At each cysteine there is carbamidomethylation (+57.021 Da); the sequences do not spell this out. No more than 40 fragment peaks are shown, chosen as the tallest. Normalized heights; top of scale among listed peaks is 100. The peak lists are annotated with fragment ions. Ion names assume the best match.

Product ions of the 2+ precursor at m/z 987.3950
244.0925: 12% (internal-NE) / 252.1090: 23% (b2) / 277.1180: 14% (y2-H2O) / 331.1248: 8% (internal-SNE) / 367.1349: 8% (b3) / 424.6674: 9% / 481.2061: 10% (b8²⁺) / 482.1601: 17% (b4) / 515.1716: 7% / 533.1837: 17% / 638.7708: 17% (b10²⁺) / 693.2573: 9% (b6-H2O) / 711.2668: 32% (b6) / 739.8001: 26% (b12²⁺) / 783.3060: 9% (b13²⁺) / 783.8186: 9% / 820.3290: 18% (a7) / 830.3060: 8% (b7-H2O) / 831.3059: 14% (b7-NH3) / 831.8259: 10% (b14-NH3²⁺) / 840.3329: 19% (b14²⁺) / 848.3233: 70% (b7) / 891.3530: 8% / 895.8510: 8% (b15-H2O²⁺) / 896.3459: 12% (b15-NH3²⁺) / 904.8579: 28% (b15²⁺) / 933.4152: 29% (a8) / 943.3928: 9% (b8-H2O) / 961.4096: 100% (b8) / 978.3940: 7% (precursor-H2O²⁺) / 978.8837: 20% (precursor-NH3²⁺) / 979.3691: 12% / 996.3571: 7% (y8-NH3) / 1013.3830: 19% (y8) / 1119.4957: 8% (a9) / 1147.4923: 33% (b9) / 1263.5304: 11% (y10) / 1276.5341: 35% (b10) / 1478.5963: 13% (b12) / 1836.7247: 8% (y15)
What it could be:
1. HNN[+0.9840]DTQHIWESDSNEF (confidence 0.98)
PTMs: deamidation on N3; Formula: C83H112N24O33; Monoisotopic mass: 1972.7824 Da; Precursor error: -3.5 ppm; Matched intensity: 92%; Bonds covered: 13 of 15; Organism: Homo sapiens; Order taken from the database: T5-Q6, S11-D12

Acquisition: Biological source: Homo sapiens. Experimental condition: material: lung tissue; clinical group: lung adenocarcinoma tumor; method: nanoLC-MS/MS, Q Exactive Plus, data-dependent, label-free. Which fragmentation method? HCD.